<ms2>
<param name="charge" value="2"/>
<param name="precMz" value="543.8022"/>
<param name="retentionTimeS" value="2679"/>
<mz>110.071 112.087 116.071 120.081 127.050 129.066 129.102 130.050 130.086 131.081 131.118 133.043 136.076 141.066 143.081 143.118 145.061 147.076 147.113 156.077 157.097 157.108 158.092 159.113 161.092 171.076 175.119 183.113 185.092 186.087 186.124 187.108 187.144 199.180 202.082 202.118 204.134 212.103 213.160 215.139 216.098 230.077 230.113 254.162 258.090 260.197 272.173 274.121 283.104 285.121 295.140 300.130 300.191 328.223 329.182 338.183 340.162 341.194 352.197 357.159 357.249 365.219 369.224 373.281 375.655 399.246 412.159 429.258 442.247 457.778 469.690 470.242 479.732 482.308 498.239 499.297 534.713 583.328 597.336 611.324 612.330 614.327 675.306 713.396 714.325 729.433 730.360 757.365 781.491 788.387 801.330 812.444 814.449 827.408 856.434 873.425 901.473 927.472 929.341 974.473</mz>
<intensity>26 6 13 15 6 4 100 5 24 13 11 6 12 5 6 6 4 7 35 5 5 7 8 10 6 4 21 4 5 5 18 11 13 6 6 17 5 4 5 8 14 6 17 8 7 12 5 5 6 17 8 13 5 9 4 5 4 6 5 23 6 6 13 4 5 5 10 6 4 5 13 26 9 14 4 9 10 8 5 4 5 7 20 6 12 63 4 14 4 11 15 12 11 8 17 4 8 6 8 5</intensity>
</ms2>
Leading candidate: [Carbamidomethyl]-DGKPC[Carbamidomethyl]VIIK
Assignment confidence: likely
Other possibilities: D[Carbamidomethyl]GKPC[Carbamidomethyl]VIIK - unlikely
Positional isomers that this scan does not fully resolve.
Protein's organism: Bos taurus
Neutral mass: 1085.590 Da
Ion assignments for the leading candidate: 147.113 = y1 | 260.197 = y2 | 373.281 = y3 | 729.433 = y6 | 365.219 = y6²⁺ | 457.778 = y8²⁺ | 230.077 = b2 | 714.325 = b6 | 827.408 = b7 | 129.102 = y1-H2O | 130.086 = y1-NH3 | 340.162 = b3-H2O | 145.061 = a1 | 202.082 = a2 | 133.043 = imm C(cam)

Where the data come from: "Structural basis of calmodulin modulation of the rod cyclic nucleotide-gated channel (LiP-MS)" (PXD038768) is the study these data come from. Sample source (organism): Bos taurus. Conditions of this sample: material: rod outer segment membranes. The protein sample was treated with trypsin for digestion. How were the spectra acquired? On Orbitrap Exploris 480, using HCD.